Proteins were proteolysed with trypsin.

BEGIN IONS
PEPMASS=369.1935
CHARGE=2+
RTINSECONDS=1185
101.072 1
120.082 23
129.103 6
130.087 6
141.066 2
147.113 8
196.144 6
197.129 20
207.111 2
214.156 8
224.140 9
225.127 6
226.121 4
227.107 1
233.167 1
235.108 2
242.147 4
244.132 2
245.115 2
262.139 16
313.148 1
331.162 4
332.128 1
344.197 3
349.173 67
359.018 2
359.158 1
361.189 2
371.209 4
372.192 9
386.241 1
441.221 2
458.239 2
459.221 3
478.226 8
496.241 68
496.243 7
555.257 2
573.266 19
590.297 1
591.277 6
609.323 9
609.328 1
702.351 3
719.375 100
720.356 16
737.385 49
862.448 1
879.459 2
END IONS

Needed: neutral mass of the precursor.
736.372 Da [(m/z − 1.00728) × 2].

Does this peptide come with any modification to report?
None to report.

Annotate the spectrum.
147.113 y1 | 262.139 y2 | 349.173 y3 | 591.277 b6 | 129.103 y1-H2O | 130.087 y1-NH3 | 244.132 y2-H2O | 245.115 y2-NH3 | 331.162 y3-H2O | 459.221 y5-H2O | 371.209 b4-H2O | 458.239 b5-H2O | 573.266 b6-H2O | 233.167 a2 | 737.385 precursor | 242.147 int(IAG) | 120.082 imm F

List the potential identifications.
FIAGSDK 85%; else FSAGLDK 10%
The evidence is split between these peptides.

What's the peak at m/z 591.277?
At m/z 591.277 the ion is b6, which denotes the first 6 residues (FIAGSD), charge 1+.

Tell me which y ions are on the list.
y1, y2 and y3.

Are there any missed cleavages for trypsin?
Missed sites: 0.

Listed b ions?
b6.